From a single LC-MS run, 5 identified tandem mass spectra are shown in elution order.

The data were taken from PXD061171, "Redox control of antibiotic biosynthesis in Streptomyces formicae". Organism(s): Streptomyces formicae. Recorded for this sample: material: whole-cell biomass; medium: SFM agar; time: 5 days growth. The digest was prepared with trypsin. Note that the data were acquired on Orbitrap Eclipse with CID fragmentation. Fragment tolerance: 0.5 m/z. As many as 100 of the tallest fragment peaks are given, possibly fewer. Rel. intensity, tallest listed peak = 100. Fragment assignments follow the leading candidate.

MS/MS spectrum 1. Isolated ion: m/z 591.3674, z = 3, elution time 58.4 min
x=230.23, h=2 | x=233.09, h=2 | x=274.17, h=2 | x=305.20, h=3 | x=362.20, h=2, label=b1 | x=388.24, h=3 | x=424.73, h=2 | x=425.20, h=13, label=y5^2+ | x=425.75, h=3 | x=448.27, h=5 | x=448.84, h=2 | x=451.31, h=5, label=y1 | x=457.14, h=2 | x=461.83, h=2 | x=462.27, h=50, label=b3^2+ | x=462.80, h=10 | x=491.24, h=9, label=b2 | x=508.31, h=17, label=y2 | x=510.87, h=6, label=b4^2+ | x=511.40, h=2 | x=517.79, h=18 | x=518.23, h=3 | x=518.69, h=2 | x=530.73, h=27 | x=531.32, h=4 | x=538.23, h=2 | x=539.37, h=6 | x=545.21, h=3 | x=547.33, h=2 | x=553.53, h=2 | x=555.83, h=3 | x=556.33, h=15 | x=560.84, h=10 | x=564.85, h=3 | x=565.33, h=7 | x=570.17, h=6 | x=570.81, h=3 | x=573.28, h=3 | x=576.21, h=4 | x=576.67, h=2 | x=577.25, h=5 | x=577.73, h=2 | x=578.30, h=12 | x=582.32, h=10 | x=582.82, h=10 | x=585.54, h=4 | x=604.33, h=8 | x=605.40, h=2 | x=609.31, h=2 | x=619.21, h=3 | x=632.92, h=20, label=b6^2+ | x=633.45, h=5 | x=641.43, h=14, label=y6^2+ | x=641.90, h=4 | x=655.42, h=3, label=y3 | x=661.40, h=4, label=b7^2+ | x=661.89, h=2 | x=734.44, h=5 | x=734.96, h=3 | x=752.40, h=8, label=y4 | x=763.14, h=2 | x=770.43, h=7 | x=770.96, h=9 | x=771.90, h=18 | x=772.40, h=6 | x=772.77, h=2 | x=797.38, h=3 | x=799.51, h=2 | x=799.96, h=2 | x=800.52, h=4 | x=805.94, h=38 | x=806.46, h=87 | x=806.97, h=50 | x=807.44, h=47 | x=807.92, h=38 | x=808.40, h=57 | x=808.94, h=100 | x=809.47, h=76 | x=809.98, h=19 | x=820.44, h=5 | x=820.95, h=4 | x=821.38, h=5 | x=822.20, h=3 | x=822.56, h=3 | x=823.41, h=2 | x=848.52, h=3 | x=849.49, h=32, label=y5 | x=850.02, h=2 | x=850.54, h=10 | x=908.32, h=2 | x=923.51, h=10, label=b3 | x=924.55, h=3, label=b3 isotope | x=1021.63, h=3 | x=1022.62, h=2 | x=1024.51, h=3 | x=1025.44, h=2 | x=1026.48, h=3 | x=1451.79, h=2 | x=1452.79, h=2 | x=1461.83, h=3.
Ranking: {"[+304.2071]-GEK[+304.2071]PPFGK[+304.2071]": 0.90}
Monoisotopic mass: 1771.0814 Da | Mass error: -0.6 ppm | Taxon: Streptomyces formicae | Precursor neutral mass: 1771.080 Da

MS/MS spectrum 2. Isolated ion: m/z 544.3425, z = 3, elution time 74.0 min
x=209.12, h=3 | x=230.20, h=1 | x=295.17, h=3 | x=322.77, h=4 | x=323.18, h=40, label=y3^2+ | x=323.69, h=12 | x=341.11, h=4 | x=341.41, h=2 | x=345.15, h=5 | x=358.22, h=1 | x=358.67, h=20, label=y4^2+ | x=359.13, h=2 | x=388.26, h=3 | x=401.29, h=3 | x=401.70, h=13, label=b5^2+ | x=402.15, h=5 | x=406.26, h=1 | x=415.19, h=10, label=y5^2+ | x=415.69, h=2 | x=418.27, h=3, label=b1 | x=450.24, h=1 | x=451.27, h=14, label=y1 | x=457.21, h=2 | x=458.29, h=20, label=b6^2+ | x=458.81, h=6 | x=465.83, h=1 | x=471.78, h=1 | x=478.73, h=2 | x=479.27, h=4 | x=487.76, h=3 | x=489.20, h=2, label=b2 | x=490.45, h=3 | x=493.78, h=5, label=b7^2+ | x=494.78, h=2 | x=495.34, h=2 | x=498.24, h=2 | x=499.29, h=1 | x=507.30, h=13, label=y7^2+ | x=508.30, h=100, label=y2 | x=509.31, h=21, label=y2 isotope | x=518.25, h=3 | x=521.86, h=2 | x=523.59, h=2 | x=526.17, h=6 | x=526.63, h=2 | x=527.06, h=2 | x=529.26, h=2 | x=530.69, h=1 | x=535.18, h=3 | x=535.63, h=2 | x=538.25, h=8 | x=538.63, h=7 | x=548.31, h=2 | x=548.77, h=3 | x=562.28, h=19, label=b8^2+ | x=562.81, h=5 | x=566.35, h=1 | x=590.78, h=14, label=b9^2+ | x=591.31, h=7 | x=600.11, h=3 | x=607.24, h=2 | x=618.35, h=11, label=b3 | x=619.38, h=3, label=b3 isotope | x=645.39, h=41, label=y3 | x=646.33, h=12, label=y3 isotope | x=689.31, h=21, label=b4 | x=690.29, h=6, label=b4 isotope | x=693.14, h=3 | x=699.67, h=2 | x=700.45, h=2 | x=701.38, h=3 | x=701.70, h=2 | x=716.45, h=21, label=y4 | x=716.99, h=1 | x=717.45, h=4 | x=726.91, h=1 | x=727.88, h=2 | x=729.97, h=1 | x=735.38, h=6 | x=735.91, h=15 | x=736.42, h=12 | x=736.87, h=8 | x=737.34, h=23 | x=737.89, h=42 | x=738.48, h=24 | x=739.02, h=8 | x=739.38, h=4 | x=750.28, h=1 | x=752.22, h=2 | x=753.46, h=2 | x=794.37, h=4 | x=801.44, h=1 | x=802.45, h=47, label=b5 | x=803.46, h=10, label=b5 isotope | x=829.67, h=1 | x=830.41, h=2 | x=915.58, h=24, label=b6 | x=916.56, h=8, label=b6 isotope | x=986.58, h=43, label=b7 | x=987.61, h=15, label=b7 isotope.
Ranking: {"[+304.2071]-IAEALIAHGK[+304.2071]": 0.99}
Monoisotopic mass: 1630.0063 Da | Mass error: -0.4 ppm | Taxon: Streptomyces formicae | Precursor neutral mass: 1630.006 Da

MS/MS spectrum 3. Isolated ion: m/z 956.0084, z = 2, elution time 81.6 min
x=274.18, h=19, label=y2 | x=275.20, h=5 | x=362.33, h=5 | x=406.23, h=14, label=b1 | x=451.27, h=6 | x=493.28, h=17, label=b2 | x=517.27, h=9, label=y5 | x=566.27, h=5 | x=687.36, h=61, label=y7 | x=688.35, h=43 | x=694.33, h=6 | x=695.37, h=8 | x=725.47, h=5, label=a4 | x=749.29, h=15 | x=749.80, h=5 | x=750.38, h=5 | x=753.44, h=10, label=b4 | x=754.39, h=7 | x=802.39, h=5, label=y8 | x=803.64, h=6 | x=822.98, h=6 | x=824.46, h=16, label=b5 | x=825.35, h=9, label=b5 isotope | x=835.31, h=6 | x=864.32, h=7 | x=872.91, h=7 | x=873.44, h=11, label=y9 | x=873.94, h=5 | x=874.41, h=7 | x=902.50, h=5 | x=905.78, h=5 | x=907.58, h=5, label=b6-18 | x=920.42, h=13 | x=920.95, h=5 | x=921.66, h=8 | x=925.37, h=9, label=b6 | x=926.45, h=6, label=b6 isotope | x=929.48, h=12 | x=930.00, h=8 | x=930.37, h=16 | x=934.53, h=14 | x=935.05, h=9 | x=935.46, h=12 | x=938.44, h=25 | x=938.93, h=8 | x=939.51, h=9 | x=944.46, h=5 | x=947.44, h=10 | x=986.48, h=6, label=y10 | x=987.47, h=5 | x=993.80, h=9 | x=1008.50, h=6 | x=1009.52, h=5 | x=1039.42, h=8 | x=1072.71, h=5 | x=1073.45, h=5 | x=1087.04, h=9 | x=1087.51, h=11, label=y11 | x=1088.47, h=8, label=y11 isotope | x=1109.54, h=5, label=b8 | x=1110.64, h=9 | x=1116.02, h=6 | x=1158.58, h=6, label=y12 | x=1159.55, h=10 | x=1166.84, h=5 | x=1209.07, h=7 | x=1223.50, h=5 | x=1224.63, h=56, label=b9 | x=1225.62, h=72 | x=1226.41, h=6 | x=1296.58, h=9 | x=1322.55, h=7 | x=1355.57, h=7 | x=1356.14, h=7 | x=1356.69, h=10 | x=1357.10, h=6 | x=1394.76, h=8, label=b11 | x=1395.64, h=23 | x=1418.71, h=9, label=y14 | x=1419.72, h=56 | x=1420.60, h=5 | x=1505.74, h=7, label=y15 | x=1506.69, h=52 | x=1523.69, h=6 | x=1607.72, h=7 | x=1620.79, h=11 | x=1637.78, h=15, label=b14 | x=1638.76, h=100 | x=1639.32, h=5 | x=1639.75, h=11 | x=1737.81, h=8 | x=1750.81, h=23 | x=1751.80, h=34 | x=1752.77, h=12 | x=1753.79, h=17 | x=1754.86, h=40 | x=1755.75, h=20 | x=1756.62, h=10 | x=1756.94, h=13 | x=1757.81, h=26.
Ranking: {"[+304.2071]-TSPYATLADAVGADVR": 0.99}
Monoisotopic mass: 1910.0070 Da | Mass error: -2.5 ppm | Taxon: Streptomyces formicae | Precursor neutral mass: 1910.002 Da

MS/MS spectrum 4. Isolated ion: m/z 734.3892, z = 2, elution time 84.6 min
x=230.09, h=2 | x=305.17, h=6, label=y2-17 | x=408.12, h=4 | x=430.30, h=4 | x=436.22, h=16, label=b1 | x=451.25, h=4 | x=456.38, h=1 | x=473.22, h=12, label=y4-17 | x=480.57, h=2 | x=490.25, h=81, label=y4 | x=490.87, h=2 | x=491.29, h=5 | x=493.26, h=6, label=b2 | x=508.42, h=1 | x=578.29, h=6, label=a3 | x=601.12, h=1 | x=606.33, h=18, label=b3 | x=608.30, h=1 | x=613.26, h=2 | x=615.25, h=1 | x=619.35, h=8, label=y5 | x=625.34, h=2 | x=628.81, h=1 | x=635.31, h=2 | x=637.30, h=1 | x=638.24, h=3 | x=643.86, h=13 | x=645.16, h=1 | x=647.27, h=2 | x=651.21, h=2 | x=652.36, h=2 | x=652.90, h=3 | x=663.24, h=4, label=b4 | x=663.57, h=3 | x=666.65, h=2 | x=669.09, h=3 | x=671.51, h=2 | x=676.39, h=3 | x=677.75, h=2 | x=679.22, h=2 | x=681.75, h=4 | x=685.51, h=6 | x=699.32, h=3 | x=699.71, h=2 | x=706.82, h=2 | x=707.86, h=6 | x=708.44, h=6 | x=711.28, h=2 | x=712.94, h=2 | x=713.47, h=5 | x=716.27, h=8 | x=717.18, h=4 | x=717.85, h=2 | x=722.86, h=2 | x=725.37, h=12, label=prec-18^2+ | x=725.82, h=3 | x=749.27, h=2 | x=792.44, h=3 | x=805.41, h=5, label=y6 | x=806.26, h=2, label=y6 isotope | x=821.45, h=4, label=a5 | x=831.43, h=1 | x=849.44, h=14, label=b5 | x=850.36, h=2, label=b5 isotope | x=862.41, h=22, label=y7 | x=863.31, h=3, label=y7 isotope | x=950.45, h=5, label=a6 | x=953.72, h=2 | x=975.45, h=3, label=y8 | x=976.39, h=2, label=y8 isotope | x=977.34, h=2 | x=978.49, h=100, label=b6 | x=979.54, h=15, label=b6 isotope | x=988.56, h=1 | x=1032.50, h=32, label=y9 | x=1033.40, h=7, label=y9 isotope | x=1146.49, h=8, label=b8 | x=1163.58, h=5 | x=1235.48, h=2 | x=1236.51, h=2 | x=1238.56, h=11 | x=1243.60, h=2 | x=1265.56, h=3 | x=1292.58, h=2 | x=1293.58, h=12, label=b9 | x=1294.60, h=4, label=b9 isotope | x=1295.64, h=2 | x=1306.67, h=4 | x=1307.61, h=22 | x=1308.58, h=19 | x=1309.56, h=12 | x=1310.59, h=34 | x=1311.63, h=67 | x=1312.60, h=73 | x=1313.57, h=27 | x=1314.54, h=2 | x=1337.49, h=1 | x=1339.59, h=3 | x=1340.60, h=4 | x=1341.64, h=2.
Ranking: {"[+304.2071]-MGLGWEPAFR": 0.99}
Monoisotopic mass: 1466.7665 Da | Mass error: -1.8 ppm | Precursor neutral mass: 1466.764 Da

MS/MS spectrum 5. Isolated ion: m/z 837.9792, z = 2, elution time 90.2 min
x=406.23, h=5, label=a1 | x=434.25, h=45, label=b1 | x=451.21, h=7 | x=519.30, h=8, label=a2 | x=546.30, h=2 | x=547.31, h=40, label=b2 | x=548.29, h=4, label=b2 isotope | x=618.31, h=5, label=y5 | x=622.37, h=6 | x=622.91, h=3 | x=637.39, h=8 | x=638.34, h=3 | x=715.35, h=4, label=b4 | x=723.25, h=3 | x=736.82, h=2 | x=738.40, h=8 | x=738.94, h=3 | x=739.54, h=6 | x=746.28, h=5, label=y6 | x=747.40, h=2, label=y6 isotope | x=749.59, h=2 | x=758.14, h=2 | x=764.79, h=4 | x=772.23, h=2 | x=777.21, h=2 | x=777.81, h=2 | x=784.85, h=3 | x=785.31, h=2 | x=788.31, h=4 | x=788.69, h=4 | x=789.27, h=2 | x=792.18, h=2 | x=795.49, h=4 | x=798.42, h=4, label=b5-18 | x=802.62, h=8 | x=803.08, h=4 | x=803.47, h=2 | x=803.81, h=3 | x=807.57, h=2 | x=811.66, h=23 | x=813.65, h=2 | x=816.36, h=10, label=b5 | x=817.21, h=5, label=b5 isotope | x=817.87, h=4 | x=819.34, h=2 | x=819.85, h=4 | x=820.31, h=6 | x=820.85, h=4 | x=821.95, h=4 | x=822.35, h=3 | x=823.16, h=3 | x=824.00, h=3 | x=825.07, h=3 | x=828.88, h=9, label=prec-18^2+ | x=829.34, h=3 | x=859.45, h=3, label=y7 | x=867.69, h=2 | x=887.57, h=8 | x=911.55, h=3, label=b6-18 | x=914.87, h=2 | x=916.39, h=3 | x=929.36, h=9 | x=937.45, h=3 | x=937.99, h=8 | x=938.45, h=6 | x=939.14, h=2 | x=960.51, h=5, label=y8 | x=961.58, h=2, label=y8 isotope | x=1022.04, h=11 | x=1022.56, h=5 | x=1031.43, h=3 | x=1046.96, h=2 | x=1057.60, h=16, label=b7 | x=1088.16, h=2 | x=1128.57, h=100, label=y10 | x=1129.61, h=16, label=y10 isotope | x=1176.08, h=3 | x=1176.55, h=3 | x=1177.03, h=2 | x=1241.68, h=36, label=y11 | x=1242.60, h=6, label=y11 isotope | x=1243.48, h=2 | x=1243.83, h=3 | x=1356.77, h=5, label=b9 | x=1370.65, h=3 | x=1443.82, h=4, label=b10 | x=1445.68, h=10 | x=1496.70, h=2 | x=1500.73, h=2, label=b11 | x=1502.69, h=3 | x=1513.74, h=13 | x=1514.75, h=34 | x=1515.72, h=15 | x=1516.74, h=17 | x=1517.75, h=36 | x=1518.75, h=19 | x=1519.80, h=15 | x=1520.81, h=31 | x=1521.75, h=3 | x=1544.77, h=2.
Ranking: {"[+304.2071]-EIPATLQWISGR": 0.99}
Monoisotopic mass: 1673.9425 Da | Mass error: +0.8 ppm | Taxon: Streptomyces formicae | Precursor neutral mass: 1673.944 Da